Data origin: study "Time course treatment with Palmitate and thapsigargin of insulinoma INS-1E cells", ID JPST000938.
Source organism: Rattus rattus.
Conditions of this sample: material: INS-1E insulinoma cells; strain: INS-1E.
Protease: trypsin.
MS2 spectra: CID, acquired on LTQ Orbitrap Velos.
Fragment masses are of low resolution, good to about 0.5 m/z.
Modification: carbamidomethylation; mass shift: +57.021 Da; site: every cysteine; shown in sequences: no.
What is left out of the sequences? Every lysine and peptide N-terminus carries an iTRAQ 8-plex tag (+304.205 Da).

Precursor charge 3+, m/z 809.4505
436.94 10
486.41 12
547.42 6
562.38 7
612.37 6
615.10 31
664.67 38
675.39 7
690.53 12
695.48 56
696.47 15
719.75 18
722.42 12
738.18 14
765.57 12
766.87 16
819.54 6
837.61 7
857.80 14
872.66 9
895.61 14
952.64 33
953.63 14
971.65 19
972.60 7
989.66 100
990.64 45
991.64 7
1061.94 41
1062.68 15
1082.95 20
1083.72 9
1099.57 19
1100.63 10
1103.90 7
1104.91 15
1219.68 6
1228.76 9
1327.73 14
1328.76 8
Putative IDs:
1. LEQQSVPAAVFGSLKED, 99%
Mods: only the fixed ones
Calculated mass: 2425.3314 Da
Backbone bonds with an ion: 9 of 16
Protein match: Pre-mRNA-splicing factor SYF1 (Xab2, Q99PK0)
Position in protein: 839-855
Precursor neutral mass: 2425.330 Da
Interpreted peaks:
436.94 10 n/a
486.41 12 n/a
547.42 6 b2+
562.38 7 n/a
612.37 6 n/a
615.10 31 b9++
664.67 38 b10++
675.39 7 b3+
690.53 12 n/a
695.48 56 y3+
696.47 15 y3+ M+1
719.75 18 y11++
722.42 12 n/a
738.18 14 b11++
765.57 12 n/a
766.87 16 b12++
819.54 6 n/a
837.61 7 n/a
857.80 14 b14-H2O++
872.66 9 b5-H2O+
895.61 14 y5+
952.64 33 y6+
953.63 14 y6+ M+1
971.65 19 b6-H2O+
972.60 7 n/a
989.66 100 b6+
990.64 45 b6+ M+1
991.64 7 n/a
1061.94 41 n/a
1062.68 15 n/a
1082.95 20 b15++
1083.72 9 n/a
1099.57 19 y7+
1100.63 10 y7+ M+1
1103.90 7 n/a
1104.91 15 n/a
1219.68 6 n/a
1228.76 9 b9+
1327.73 14 b10+
1328.76 8 b10+ M+1